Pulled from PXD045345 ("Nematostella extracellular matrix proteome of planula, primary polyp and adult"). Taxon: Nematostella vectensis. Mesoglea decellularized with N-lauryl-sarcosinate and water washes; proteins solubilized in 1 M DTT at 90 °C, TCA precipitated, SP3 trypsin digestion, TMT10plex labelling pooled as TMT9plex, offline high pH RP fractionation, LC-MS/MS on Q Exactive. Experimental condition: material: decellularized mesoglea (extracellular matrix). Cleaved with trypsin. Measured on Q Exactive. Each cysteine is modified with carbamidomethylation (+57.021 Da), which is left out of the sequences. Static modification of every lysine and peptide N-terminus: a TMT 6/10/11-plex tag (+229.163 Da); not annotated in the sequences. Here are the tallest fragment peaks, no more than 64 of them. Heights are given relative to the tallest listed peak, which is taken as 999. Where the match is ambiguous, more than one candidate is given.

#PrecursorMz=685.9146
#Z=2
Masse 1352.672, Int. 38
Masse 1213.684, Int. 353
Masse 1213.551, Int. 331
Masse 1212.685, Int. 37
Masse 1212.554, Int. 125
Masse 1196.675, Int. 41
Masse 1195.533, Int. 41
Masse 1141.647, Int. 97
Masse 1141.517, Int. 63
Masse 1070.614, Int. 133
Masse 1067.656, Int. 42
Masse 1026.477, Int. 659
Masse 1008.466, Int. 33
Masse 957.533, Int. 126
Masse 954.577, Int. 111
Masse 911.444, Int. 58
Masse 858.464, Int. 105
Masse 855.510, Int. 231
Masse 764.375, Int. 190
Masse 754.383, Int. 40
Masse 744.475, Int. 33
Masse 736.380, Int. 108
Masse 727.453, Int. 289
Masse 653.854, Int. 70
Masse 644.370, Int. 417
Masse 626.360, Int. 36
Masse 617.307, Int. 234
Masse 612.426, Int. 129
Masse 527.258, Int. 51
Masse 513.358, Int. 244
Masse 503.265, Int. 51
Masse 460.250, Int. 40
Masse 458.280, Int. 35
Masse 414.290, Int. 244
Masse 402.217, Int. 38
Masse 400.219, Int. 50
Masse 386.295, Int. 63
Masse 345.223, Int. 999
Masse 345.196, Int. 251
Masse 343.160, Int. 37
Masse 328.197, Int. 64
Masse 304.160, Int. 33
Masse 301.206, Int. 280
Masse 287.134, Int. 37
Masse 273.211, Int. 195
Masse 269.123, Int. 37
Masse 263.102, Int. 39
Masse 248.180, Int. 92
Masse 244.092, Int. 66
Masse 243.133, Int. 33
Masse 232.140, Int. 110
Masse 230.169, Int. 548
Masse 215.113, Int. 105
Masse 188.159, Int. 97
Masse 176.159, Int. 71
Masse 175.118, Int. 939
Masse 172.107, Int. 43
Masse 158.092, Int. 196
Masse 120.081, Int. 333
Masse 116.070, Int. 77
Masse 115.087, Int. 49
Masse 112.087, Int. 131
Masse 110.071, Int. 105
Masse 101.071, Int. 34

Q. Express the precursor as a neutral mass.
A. 1369.815 Da [(m/z − 1.00728) × 2].

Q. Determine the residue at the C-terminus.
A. The residue is arginine (R).

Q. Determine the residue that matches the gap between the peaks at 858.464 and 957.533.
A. Gap: 99.069 | Match: valine (V) | Residue mass: 99.068

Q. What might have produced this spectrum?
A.
- ALVVDQVLER, probability 0.99

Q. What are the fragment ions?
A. imm Q 101.071, imm R-NH3 112.087, y1-NH3 158.092, y1 175.118, whole tag 230.169, a1 273.211, y2-NH3 287.134, b1 301.206, y2 304.160, int. VDQ 343.160, a2 386.295, y3-NH3 400.219, b2 414.290, b3 513.358, b4 612.426, y5-H2O 626.360, y5 644.370, b5 727.453, b6 855.510, y7 858.464, b7 954.577, y8 957.533, b8 1067.656, y9 1070.614

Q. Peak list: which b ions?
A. b1, b2, b3, b4, b5, b6, b7 and b8.

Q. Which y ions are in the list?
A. y1, y2, y5, y7, y8 and y9.